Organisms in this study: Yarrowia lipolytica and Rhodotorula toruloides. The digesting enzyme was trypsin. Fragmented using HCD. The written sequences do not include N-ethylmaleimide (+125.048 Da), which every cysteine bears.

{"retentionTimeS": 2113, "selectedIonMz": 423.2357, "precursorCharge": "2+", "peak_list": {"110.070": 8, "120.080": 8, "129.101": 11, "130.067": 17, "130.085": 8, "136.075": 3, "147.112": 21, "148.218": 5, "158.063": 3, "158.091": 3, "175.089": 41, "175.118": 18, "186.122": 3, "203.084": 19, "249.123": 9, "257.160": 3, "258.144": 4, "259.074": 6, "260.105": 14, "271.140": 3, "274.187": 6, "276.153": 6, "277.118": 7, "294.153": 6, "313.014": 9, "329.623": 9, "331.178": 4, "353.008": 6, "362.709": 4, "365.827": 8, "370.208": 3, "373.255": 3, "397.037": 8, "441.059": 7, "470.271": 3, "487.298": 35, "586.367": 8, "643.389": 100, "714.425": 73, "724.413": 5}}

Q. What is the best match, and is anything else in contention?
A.
#1 MAGVNVVR 0.99

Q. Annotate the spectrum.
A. y1 = 175.118, y2 = 274.187, y3 = 373.255, y4 = 487.298, y5 = 586.367, y6 = 643.389, y7 = 714.425, b2 = 203.084, b3 = 260.105, y1-NH3 = 158.091, y2-NH3 = 257.160, y4-NH3 = 470.271, a2 = 175.089, int. GVN = 271.140, int. GVNV = 370.208

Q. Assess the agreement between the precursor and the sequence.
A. That is an error of -2.4 ppm, since the calculated m/z is 423.2367.

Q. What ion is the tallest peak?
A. The identity of the m/z 643.389 peak is y6: the last 6 residues (GVNVVR), charge 1+.

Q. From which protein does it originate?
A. Pyruvate kinase (Rt10032_c21g6476, A0A511KQ11, Rhodotorula toruloides), residues 97 to 104; number of other genes with the same peptide: 2.

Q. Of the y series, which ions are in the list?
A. y1, y2, y3, y4, y5, y6 and y7.